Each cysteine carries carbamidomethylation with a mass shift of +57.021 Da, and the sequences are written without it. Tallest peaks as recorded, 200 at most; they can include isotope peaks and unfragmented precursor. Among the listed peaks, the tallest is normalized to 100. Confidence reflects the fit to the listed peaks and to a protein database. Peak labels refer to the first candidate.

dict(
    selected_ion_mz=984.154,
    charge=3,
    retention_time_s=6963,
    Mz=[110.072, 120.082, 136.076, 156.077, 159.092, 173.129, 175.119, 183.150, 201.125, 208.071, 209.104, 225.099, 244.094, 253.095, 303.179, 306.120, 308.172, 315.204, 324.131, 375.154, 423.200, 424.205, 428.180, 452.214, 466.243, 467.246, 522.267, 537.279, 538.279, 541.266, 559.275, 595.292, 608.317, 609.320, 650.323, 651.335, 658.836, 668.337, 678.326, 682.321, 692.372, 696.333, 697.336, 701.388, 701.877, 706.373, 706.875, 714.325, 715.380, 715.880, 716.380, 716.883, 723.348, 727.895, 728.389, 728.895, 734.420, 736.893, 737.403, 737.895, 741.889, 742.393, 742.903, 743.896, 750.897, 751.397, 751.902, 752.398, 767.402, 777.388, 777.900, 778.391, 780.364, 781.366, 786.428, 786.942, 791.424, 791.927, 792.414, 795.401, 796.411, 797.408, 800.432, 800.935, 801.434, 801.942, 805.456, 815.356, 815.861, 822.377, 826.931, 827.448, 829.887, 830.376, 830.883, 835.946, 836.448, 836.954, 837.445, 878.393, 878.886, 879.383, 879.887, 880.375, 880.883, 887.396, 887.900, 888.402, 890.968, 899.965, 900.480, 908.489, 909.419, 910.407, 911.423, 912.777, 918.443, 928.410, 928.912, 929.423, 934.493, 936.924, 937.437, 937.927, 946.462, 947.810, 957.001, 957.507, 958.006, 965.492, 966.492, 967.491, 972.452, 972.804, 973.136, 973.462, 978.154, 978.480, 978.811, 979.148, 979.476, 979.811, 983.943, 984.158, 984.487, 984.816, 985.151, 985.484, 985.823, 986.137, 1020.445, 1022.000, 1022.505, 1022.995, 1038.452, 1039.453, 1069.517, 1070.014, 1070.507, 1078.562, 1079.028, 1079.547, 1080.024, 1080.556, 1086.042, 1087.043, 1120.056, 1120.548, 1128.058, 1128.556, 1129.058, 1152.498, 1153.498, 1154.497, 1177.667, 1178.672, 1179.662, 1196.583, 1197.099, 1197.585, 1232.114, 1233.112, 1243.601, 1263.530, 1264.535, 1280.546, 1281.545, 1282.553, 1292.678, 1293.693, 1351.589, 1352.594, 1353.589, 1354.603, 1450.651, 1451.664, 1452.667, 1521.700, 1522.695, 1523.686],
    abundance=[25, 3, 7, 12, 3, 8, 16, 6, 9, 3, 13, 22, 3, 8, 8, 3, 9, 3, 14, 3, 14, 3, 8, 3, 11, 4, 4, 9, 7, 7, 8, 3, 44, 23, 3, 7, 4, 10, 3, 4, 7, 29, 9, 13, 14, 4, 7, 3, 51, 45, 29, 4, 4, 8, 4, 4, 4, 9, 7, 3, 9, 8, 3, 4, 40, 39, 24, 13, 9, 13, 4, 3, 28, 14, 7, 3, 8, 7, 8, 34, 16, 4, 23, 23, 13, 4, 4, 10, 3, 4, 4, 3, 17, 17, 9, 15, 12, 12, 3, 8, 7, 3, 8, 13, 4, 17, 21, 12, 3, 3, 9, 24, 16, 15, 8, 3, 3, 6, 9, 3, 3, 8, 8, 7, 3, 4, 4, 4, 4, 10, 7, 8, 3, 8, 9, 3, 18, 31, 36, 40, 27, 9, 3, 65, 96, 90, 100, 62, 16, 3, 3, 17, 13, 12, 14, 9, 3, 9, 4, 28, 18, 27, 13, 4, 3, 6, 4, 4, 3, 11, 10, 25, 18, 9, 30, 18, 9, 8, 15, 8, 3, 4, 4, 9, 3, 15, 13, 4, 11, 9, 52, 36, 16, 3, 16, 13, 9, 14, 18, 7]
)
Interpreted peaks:
m/z 175.119: y1
m/z 303.179: y2
m/z 466.243: y3
m/z 537.279: y4
m/z 608.317: y5
m/z 723.348: y6
m/z 780.364: y7
m/z 909.419: y8
m/z 1038.452: y9
m/z 1152.498: y10
m/z 1280.546: y11
m/z 1351.589: y12
m/z 1450.651: y13
m/z 1521.700: y14
m/z 829.887: y15(2+)
m/z 887.396: y16(2+)
m/z 936.924: y17(2+)
m/z 1128.058: y21(2+)
m/z 1196.583: y22(2+)
m/z 1232.114: y23(2+)
m/z 946.462: y27(3+)
m/z 201.125: b2
m/z 559.275: b6
m/z 696.333: b7
m/z 795.401: b8
m/z 908.489: b9
m/z 1177.667: b12
m/z 1292.678: b13
m/z 715.380: b14(2+)
m/z 750.897: b15(2+)
m/z 800.432: b16(2+)
m/z 835.946: b17(2+)
m/z 957.001: b19(2+)
m/z 1086.042: b21(2+)
m/z 1020.445: y9-H2O
m/z 1263.530: y11-NH3
m/z 878.393: y16-H2O(2+)
m/z 928.410: y17-NH3(2+)
m/z 1069.517: y20-H2O(2+)
m/z 1070.014: y20-NH3(2+)
m/z 541.266: b6-H2O
m/z 678.326: b7-H2O
m/z 777.388: b8-H2O
m/z 706.373: b14-H2O(2+)
m/z 706.875: b14-NH3(2+)
m/z 741.889: b15-H2O(2+)
m/z 791.424: b16-H2O(2+)
m/z 827.448: b17-NH3(2+)
m/z 890.968: b18-H2O(2+)
m/z 173.129: a2
m/z 668.337: a7
m/z 978.154: precursor-H2O(3+)
m/z 984.158: precursor(3+)
m/z 209.104: int AH
m/z 225.099: int N[Deamidated]H-CO
m/z 244.094: int NE
m/z 253.095: int N[Deamidated]H
m/z 308.172: int AHV
m/z 324.131: int N[Deamidated]HA
m/z 375.154: int SGTE
m/z 423.200: int VN[Deamidated]HA
m/z 110.072: H immonium
m/z 136.076: Y immonium
m/z 424.205: int VN[Deamidated]HA isotope
m/z 467.246: y3 isotope
m/z 609.320: y5 isotope
m/z 697.336: b7 isotope
m/z 715.880: b14(2+) isotope
m/z 716.380: b14(2+) 2nd isotope
m/z 716.883: b14(2+) 3rd isotope
m/z 742.393: b15-H2O(2+) isotope
m/z 751.397: b15(2+) isotope
m/z 751.902: b15(2+) 2nd isotope
m/z 752.398: b15(2+) 3rd isotope
m/z 778.391: b8-H2O isotope
m/z 781.366: y7 isotope
m/z 791.927: b16-H2O(2+) isotope
m/z 796.411: b8 isotope
m/z 797.408: b8 2nd isotope
m/z 800.935: b16(2+) isotope
m/z 801.434: b16(2+) 2nd isotope
m/z 801.942: b16(2+) 3rd isotope
m/z 836.448: b17(2+) isotope
m/z 836.954: b17(2+) 2nd isotope
m/z 887.900: y16(2+) isotope
m/z 888.402: y16(2+) 2nd isotope
m/z 928.912: y17-NH3(2+) isotope
m/z 957.507: b19(2+) isotope
m/z 958.006: b19(2+) 2nd isotope
m/z 978.480: precursor-H2O(3+) isotope
m/z 978.811: precursor-H2O(3+) 2nd isotope
m/z 979.148: precursor-H2O(3+) 3rd isotope
m/z 984.487: precursor(3+) isotope
m/z 984.816: precursor(3+) 2nd isotope
m/z 985.151: precursor(3+) 3rd isotope
m/z 1039.453: y9 isotope
m/z 1070.507: y20-NH3(2+) isotope
m/z 1153.498: y10 isotope
m/z 1154.497: y10 2nd isotope
m/z 1178.672: b12 isotope
m/z 1264.535: y11-NH3 isotope
m/z 1281.545: y11 isotope
m/z 1282.553: y11 2nd isotope
m/z 1352.594: y12 isotope
m/z 1353.589: y12 2nd isotope
m/z 1354.603: y12 3rd isotope
m/z 1451.664: y13 isotope
m/z 1452.667: y13 2nd isotope
m/z 1522.695: y14 isotope
m/z 1523.686: y14 2nd isotope
Top hit: LSGTEAHVLGLVN[Deamidated]HAVAQNEEGDAAYQR
Conf.: 99%
Other possibilities: none found
Elemental formula: C125H196N38O45 | Cleavages seen: 24 of 27 | Protein match: Enoyl-CoA hydratase domain-containing protein 2, mitochondrial (ECHDC2, Q86YB7) | Protein's organism: Homo sapiens | Neutral mass: 2949.440 Da | Order taken from the database: G3-E5, G10-L11

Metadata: Origin (species): Homo sapiens. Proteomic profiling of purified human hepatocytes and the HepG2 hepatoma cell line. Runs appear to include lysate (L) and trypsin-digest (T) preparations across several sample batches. Recorded for this sample: method: Q Exactive, LC-MS/MS. Peptides were generated by digestion with trypsin. Fragmentation by HCD.